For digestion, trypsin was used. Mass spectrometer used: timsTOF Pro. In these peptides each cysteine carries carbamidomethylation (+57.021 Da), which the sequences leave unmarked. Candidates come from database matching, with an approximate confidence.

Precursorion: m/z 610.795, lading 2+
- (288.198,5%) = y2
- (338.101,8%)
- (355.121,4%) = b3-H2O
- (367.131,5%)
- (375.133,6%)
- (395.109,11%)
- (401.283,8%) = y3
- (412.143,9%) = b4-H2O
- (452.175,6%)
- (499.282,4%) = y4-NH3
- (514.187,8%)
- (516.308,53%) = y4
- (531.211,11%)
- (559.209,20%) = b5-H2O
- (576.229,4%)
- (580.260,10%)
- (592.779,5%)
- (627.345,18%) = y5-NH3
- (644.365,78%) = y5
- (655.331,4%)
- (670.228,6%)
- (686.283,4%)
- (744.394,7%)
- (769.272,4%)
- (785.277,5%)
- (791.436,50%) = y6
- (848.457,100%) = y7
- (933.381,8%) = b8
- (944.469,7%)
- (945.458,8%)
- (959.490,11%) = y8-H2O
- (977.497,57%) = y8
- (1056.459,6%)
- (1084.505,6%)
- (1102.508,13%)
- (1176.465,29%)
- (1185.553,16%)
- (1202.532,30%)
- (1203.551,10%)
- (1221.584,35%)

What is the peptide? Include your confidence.
ENEGFQDLLR
Assignment confidence: confident

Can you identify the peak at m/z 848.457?
The peak at m/z 848.457 is assigned to y7, which represents the last 7 residues (GFQDLLR), charge 1+.

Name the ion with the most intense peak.
The peak at m/z 848.457 comes from y7, that is, the last 7 residues (GFQDLLR), charge 1+.

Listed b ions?
b8.